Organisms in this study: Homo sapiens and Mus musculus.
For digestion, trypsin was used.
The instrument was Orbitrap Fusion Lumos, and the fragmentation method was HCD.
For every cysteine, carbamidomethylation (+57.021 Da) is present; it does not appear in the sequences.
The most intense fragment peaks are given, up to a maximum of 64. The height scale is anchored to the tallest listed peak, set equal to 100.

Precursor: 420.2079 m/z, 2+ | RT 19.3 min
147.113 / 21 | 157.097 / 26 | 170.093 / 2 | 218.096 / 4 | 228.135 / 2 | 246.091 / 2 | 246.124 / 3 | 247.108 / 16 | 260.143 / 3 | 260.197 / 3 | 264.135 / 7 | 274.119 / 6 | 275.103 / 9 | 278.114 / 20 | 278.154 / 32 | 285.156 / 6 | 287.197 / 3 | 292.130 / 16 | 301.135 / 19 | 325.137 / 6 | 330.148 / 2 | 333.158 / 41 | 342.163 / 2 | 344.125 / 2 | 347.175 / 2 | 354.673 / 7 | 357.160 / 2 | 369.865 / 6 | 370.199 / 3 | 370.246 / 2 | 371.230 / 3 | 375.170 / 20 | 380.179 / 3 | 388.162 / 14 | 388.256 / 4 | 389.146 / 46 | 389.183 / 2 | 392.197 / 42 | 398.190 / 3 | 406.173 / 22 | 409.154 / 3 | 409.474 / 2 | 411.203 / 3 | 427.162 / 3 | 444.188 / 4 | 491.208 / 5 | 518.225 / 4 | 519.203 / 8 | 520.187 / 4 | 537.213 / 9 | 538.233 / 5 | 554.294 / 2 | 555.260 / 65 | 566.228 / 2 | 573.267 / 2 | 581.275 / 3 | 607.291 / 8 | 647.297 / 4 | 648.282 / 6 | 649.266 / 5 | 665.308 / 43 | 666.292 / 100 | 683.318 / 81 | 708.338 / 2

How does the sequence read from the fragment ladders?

The precursor appears at m/z 420.2079 with charge 2+; its neutral mass is 838.401 Da.

y series (read from the C-terminus; start 19.018, water plus a proton):
y1 147.113: +128.095 = K
y2 278.154: +131.041 = M
y3 392.197: +114.043 = N
y4 555.260: +163.063 = Y
y5 683.318: +128.058 = Q
Subtract the last y ion from the whole peptide (MH+): 156.09 = a mass that would fit R, or G + V

Reading from the N-terminal end, the b series starts at a proton (1.007):
b(n) 157.097: +156.090 = a mass that would fit R, or G + V
b(n) 285.156: +128.059 = Q

These steps get as far as {156.090}QYNMK, leaving the gaps open.

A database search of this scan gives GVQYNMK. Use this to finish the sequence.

GV accounts for the 156.090 gap (calc. 156.090).
Calculated mass 838.401 Da; observed 838.401 Da.

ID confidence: almost certain
Peaks accounted for: 666.292 is y5-NH3, 683.318 is y5, 555.260 is y4, 392.197 is y3, 278.154 is y2, 157.097 is b2, 406.173 is internal QYN, 147.113 is y1, 278.114 is internal YN, 375.170 is y3-NH3, 292.130 is internal QY, 537.213 is internal QYNM, 264.135 is internal QY-CO, 285.156 is b3, 538.233 is y4-NH3, 218.096 is internal NM-CO, 260.143 is y2-H2O, 409.154 is internal YNM, 411.203 is parent-H2O²⁺, 246.091 is internal NM, 342.163 is y5²⁺, 228.135 is internal VQ